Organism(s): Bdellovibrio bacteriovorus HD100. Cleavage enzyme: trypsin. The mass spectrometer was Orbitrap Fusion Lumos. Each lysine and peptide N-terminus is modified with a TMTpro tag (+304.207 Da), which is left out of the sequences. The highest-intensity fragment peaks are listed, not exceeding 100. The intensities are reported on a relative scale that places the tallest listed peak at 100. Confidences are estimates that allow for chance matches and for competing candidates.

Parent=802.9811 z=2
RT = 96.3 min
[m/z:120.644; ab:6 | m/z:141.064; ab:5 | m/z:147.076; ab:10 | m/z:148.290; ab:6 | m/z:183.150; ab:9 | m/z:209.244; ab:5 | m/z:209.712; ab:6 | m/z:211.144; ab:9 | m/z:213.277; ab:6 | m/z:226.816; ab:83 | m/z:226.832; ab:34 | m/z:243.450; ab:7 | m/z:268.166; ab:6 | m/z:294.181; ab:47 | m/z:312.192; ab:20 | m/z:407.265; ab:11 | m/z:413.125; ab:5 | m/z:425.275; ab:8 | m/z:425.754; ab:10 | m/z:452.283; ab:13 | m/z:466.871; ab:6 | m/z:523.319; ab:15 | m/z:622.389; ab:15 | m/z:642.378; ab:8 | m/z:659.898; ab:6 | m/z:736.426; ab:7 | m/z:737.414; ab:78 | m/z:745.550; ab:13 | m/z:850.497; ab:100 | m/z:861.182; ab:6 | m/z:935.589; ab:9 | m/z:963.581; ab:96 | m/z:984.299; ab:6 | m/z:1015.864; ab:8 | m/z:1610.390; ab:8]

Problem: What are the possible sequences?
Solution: {"FAVDLIPLTLAQ": "99%"}

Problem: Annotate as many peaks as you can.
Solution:
- y1, 147.076
- internal-IP-CO, 183.150
- internal-IP, 211.144
- internal-PLT-H2O, 294.181
- internal-PLT, 312.192
- internal-IPLT, 425.275
- b1, 452.283
- b2, 523.319
- b3, 622.389
- y6, 642.378
- b4, 737.414
- b5, 850.497
- a6, 935.589
- b6, 963.581

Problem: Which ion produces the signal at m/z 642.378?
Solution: The ion at m/z 642.378 is y6, corresponding to the last 6 residues (PLTLAQ), charge 1+.

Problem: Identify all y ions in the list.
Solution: y1 and y6.